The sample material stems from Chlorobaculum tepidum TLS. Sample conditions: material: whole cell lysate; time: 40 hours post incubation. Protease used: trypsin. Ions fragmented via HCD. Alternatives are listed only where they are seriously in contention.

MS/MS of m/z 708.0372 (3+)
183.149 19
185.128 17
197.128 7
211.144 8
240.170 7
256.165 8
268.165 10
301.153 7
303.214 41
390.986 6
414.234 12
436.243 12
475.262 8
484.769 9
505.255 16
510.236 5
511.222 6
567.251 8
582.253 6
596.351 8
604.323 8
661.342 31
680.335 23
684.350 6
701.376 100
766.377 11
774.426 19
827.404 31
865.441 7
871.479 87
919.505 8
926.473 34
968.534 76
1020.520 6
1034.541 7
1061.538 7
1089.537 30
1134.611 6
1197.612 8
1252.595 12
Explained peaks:
* 505.26 = y4
* 604.32 = y5
* 701.38 = y6
* 871.48 = y8
* 436.24 = y8++
* 968.53 = y9
* 484.77 = y9++
* 185.13 = b2
* 256.17 = b3
* 766.38 = b7
* 865.44 = b8
* 684.35 = y6-NH3
* 183.15 = int(LP-CO)
* 197.13 = int(PV)
* 211.14 = int(LP)
* 268.17 = int(PGL)
* 511.22 = int(AYEF)
Candidate: LAAYEFAVSTTPGLPVMQAR [0.90]
Modifications: none
Molecular formula: C96H152N24O28S
Calculated mass: 2121.0929 Da
Precursor error: -1.5 ppm
Explained intensity: 55%
Backbone bonds with an ion: 9 of 19
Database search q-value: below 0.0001
Measured neutral mass: 2121.090 Da
Residues the ladder does not order: L1-A2, Y4-A7, S9-T11, G13-L14, M17-R20
Likely co-fragmented peptide: DSAVHGIFVYYPIWGDKR, charge 3, m/z 708.36; its peaks: y2 303.21, y4 475.26, b6 567.25, y5 661.34, b7 680.34, y6 774.43, b8 827.40, b9 926.47, y8 1034.54, b10 1089.54, b11 1252.60